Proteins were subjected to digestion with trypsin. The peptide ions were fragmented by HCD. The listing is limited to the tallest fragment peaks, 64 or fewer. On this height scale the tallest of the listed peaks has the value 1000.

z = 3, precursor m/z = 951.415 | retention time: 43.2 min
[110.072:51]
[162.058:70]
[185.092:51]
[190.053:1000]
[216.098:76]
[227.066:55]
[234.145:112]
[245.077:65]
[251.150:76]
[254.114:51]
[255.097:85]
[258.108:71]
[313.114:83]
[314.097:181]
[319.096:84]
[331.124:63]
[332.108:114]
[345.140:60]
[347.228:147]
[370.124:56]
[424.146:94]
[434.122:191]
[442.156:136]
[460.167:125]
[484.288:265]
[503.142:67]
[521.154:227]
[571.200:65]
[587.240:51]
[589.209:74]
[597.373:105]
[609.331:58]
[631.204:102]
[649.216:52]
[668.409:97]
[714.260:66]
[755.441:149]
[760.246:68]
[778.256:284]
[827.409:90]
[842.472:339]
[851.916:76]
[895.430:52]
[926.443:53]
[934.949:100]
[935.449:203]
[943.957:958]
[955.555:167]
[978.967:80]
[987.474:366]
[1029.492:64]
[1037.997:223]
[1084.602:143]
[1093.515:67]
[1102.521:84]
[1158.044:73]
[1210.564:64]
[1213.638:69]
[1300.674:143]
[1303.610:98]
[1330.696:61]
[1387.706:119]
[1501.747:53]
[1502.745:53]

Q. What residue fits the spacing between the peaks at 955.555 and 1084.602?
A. Observed difference: 129.047. Matching residue: glutamate (E). Residue mass: 129.043.

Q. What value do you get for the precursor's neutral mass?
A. A neutral mass of 2851.223 Da follows from (m/z − 1.00728) × 3.

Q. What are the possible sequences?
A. (+42.01)-M(+15.99)EDSQETSPSSNNSSEELSSALHLSK (near certain)

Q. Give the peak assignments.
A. 234.145 [y2+]; 347.228 [y3+]; 484.288 [y4+]; 597.373 [y5+]; 668.409 [y6+]; 755.441 [y7+]; 842.472 [y8+]; 955.555 [y9+]; 1084.602 [y10+]; 1213.638 [y11+]; 1300.674 [y12+]; 1387.706 [y13+]; 1501.747 [y14+]; 851.916 [y16++]; 895.430 [y17++]; 943.957 [y18++]; 987.474 [y19++]; 1037.997 [y20++]; 1102.521 [y21++]; 190.053 [b1+]; 319.096 [b2+]; 434.122 [b3+]; 521.154 [b4+]; 649.216 [b5+]; 778.256 [b6+]; 934.949 [y18-H2O++]; 935.449 [y18-NH3++]; 978.967 [y19-NH3++]; 1029.492 [y20-NH3++]; 1093.515 [y21-H2O++]; 1158.044 [y22-NH3++]; 255.097 [b2-CH4SO+]; 370.124 [b3-CH4SO+]; 503.142 [b4-H2O+]; 631.204 [b5-H2O+]; 714.260 [b6-CH4SO+]; 760.246 [b6-H2O+]; 162.058 [a1+]; 185.092 [internal SP]; 216.098 [internal SQ]; 227.066 [internal ED-H2O]; 245.077 [internal ED]; 251.150 [internal LH]; 258.108 [internal QE]; 313.114 [internal DSQ-H2O]; 314.097 [internal EDS-H2O]; 331.124 [internal DSQ]; 332.108 [internal EDS]; 345.140 [internal SQE]; 460.167 [internal EDSQ]; 587.240 [internal PSSNNS]; 110.072 [immonium H]; 1502.745 [y14+ iso1]

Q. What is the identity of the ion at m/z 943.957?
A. The signal at m/z 943.957 corresponds to y18++, namely the last 18 residues (PSSNNSSEELSSALHLSK), charge 2+.

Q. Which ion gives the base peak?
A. m/z 190.053 is labelled b1+, which refers to the first residue (M), charge 1+.